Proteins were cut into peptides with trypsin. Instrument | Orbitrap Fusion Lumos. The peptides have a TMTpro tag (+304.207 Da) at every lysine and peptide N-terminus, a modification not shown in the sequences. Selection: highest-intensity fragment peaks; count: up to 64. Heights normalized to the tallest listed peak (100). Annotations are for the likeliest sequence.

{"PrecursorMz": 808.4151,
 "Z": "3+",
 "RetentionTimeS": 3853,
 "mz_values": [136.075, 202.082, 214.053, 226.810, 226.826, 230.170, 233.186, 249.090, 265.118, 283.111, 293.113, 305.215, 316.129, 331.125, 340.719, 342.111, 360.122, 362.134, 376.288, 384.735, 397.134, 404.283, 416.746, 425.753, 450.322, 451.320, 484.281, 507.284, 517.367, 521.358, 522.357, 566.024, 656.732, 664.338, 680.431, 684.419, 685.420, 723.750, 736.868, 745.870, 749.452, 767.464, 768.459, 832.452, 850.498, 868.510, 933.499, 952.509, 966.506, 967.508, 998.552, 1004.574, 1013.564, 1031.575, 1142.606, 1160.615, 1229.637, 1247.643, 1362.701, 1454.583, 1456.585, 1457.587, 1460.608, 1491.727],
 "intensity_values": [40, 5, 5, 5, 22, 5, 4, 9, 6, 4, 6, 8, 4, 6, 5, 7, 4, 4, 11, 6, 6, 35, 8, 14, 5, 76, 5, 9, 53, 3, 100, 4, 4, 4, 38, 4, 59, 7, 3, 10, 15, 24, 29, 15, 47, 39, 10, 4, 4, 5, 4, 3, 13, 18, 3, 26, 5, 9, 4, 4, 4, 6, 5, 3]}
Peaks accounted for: y1 451.320, y2 522.357, y3 685.420, y4 832.452, y5 933.499, b1 404.283, b2 517.367, b3 680.431, b4 767.464, b5 868.510, b6 1031.575, b7 1160.615, b8 1247.643, y4-CH4SO 768.459, y6-CH4SO 998.552, y10-CH4SO 1491.727, b4-H2O 749.452, b5-H2O 850.498, b6-H2O 1013.564, b7-H2O 1142.606, b8-H2O 1229.637, a1 376.288, int SN 202.082, int TM[+15.9949] 249.090, int TY 265.118, int YE 293.113, int ESN 331.125, imm Y 136.075, tag ion 305.215
Peptide call: VIYSTYESNETM[+15.9949]YAK (prob. 0.99)
Formula: C96[13C]14H169N19[15N]4O35S | Matched intensity: 78% | Bond coverage: 13 of 14 | Stretches of unproven order: N9-E10